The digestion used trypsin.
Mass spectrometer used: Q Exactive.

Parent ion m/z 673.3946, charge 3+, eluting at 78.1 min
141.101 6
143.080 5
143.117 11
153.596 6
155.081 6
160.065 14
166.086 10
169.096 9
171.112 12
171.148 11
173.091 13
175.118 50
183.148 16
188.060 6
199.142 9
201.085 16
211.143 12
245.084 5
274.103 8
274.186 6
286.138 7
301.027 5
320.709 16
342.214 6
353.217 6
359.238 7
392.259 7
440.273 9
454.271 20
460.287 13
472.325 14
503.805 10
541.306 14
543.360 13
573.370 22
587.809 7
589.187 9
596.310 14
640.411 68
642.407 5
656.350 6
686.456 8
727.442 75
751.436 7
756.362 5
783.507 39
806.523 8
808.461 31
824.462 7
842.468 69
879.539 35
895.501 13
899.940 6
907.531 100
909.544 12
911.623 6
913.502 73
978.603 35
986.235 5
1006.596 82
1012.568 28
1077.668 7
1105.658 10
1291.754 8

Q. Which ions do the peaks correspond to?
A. 175.118: y1 +R, 359.238: y3 +AL, 472.325: y4 +L, 543.360: y5 +A, 640.411: y6 +P, 320.709: y6^2+, 727.442: y7 +S, 842.468: y8 +D, 913.502: y9 +A, 1012.568: y10 +V, 909.544: y18^2+, 201.085: b2 +AE, 541.306: b5 +ALR, 751.436: b7 +PL, 808.461: b8 +G, 907.531: b9 +V, 454.271: b9^2+, 1006.596: b10 +V, 503.805: b10^2+, 1105.658: b11 +V, 342.214: y3-NH3, 824.462: y8-H2O, 895.501: y9-H2O, 173.091: a2, 879.539: a9, 978.603: a10, 1077.668: a11, 141.101: PA-CO internal, 143.117: LG-CO internal, 169.096: PA internal, 171.112: LG internal, 171.148: VV-CO internal, 183.148: PL-CO internal, 199.142: VV internal, 211.143: PL internal, 274.103: ADS internal, 286.138: VAD internal, 353.217: PALA internal

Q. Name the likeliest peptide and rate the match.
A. AEALRPLGVVVADSPALALR
Reliability: secure, 99%

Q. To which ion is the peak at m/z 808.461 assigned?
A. mz=808.461; ion=b8; description=the first 8 residues (AEALRPLG), charge 1+

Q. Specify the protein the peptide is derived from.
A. 3-hydroxyacid dehydrogenase (NITMOv2_4821, A0A0K2GK06), residues 36 to 55.

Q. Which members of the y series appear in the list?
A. y1, y3, y4, y5, y6, y7, y8, y9, y10 and y18.